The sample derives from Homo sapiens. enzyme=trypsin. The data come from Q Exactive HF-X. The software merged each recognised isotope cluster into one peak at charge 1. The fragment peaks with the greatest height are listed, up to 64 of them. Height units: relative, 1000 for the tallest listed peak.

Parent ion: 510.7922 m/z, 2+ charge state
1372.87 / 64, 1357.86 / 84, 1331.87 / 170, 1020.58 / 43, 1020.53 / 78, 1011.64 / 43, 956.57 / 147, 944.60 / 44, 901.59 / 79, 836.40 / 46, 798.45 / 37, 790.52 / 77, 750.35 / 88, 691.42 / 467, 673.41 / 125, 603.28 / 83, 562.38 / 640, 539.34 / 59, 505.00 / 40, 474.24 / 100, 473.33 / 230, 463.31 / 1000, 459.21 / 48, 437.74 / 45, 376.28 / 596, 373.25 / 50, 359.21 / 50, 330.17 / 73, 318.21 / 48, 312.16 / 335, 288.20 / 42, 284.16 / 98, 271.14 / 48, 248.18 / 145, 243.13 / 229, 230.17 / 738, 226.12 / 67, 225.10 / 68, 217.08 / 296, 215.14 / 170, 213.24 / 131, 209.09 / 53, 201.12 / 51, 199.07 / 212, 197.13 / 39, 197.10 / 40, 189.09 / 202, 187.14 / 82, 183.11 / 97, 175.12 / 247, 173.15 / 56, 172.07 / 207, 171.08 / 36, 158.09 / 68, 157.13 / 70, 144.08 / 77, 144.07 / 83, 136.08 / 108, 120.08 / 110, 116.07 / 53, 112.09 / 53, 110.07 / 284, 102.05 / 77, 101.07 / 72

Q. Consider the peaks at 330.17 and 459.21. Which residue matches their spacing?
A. Gap of 129.04 observed, consistent with residue mass 129.04 for glutamate (E).

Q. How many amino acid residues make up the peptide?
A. Number of residues: 7.

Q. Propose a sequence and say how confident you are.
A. {"DTIEVSK[+229.1629]": 0.98}

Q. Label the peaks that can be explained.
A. 102.05 is imm(E); 187.14 is int TI-CO; 189.09 is a2; 197.13 is int TI-H2O; 199.07 is b2-H2O; 215.14 is int TI; 217.08 is b2; 230.17 is intact tag; 243.13 is int IE; 312.16 is b3-H2O; 330.17 is b3; 376.28 is y1; 459.21 is b4; 463.31 is y2; 562.38 is y3; 673.41 is y4-H2O; 691.42 is y4; 1020.58 is precursor

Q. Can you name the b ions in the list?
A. b2, b3 and b4.

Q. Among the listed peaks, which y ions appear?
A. y1, y2, y3 and y4.

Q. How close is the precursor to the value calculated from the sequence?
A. Theoretical m/z 510.7924; mass error -0.3 ppm.